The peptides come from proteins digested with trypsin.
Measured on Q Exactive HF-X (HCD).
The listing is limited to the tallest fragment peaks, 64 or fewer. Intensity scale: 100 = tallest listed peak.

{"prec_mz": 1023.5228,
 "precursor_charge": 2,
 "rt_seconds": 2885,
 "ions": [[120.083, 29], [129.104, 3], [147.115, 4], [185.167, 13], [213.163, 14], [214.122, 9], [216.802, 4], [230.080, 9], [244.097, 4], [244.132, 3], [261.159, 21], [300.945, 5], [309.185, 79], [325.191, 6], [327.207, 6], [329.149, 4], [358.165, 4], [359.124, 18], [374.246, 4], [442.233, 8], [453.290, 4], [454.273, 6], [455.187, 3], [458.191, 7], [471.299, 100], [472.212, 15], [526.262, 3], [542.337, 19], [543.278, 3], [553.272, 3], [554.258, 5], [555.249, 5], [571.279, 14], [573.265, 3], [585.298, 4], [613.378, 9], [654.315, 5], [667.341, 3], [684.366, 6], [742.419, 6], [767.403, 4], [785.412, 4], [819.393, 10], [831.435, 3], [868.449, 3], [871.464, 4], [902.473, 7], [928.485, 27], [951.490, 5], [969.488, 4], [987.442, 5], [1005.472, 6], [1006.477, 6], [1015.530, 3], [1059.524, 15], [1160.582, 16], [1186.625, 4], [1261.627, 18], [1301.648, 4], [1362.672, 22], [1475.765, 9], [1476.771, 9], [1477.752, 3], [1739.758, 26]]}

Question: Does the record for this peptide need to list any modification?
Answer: Modifications to report: none.

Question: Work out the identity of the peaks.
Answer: 147.115 [y1 +K] | 261.159 [y2 +N] | 374.246 [y3 +L] | 471.299 [y4 +P] | 542.337 [y5 +A] | 613.378 [y6 +A] | 742.419 [y7 +E] | 871.464 [y8 +E] | 928.485 [y9 +G] | 1059.524 [y10 +M] | 1160.582 [y11 +T] | 1261.627 [y12 +T] | 1362.672 [y13 +T] | 1475.765 [y14 +L] | 213.163 [b2 +IV] | 327.207 [b3 +N] | 442.233 [b4 +D] | 571.279 [b5 +E] | 684.366 [b6 +L] | 785.412 [b7 +T] | 129.104 [y1-H2O] | 244.132 [y2-NH3] | 453.290 [y4-H2O] | 454.273 [y4-NH3] | 553.272 [b5-H2O] | 554.258 [b5-NH3] | 667.341 [b6-NH3] | 767.403 [b7-H2O] | 868.449 [b8-H2O] | 185.167 [a2] | 214.122 [internal-VN] | 230.080 [internal-ND] | 325.191 [internal-PLN] | 329.149 [internal-VND] | 358.165 [internal-DEL] | 359.124 [internal-NDE] | 458.191 [internal-VNDE] | 472.212 [internal-NDEL] | 1476.771 [y14 isotope]

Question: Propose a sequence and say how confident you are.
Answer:
  IVNDELTTTMGEEAAPLNK	secure, 99%

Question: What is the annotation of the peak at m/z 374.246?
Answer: m/z 374.246 is y3: the last 3 residues (LNK), charge 1+.

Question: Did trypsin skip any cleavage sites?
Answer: None present.

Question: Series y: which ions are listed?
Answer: y1, y2, y3, y4, y5, y6, y7, y8, y9, y10, y11, y12, y13 and y14.

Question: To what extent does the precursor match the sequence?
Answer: With a calculated m/z of 1023.5066, the error comes to +15.8 ppm.